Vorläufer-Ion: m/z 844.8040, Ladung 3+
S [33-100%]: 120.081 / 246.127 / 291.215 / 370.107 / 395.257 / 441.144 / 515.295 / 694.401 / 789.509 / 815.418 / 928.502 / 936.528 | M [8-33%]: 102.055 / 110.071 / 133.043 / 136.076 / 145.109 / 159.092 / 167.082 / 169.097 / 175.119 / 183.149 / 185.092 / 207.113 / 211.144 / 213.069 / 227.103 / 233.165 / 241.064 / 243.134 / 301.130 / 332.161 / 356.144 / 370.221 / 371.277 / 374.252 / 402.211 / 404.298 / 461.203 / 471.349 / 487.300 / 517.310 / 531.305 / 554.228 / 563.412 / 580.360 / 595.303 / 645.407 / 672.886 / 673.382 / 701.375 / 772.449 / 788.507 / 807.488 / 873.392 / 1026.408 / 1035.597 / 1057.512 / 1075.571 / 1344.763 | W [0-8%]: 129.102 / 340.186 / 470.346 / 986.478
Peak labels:
y1 +K(itraq4)	291.22
y2 +K(itraq4)	563.41
y4 +PE	789.51
y4²⁺	395.26
y9	1344.76
y9²⁺	672.89
b3 +(itraq4)-AEG	402.21
b4 +L	515.30
b5 +W	701.38
b6 +N	815.42
b7 +L	928.50
b8 +F	1075.57
a4	487.30
a5	673.38
int(LP-CO)	183.15
int(LP)	211.14
int(PE)	227.10
int(LE)	243.13
int(WN)	301.13
int(PLE)	340.19
imm(E)	102.06
imm(F)	120.08
imm(W)	159.09
cleaved tag	145.11
Candidates:
1. (itraq4)-AEGLWNLFLPLETDPEK(itraq4)K(itraq4)	99%
Chemical formula: C110[13C]9H186N25[15N]3O32
Calculated mass: 2531.4001 Da
Mass error: -3.9 ppm
Stretches of unproven order: A1-G3, P10-D14, P15-E16

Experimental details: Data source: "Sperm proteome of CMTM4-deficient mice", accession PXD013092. Sample organism: Mus musculus. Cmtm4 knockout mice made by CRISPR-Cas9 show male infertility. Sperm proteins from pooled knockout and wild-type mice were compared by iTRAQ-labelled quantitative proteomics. Proteolysis was carried out with trypsin. The experiment used Q Exactive as its mass spectrometer.